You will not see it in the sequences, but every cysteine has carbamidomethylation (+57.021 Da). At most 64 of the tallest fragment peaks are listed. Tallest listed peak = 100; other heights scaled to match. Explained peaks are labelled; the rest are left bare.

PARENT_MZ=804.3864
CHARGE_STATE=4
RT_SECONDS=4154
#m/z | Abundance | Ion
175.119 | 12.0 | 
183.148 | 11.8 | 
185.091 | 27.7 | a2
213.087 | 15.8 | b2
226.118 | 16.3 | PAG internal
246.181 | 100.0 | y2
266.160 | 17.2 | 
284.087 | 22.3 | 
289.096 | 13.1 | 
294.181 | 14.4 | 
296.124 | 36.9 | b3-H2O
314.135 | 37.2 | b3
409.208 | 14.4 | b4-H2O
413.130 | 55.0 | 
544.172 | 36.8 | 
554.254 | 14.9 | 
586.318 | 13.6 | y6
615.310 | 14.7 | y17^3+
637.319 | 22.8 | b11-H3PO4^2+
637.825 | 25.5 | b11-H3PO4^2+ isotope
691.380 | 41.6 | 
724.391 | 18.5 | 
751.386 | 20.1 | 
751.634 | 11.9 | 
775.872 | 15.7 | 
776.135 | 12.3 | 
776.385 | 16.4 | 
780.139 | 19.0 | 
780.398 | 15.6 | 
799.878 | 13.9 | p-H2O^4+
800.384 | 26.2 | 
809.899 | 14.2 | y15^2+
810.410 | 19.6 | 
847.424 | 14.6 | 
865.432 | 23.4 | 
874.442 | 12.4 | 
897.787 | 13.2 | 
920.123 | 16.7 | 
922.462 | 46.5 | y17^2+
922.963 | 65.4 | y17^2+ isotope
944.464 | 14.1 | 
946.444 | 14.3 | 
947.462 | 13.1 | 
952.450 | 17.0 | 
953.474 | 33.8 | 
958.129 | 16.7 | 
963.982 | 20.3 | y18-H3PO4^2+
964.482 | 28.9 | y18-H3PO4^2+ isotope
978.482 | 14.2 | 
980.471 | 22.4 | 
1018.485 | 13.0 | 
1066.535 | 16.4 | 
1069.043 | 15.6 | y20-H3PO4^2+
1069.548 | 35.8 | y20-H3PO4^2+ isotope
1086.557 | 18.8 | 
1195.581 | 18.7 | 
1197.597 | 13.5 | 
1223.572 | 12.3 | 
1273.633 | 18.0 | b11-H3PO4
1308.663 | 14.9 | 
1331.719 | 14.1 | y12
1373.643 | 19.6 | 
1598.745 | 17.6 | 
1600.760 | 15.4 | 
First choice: DPTLCQHKPLT[Phospho]PQGDDFSELRIPAGDVK 90%
PTMs: phosphorylation on T11; Formula: C136H217N38O48PS; Theoretical neutral mass: 3213.5166 Da; Error: -0.0 ppm; Intensity explained: 43%; From protein: Ubiquitin carboxyl-terminal hydrolase 32 (Usp32, F8VPZ3); Position in protein: 1316-1343; Order taken from the database: D1-P2, L4-T11, P12-Q13, G14-D16, F17-I22, P23-D26, V27-K28

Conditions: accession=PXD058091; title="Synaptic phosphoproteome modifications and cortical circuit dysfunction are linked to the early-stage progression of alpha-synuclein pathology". The sample was obtained from Mus musculus. Sample conditions: strain: C57; material: sensorimotor cortex homogenate; treatment: alpha-synuclein preformed fibrils; time: 3 months post-injection; extract: phosphopeptide enrichment (PolyMAC). The digest was prepared with trypsin. Instrument and fragmentation method: Orbitrap Fusion Lumos, HCD.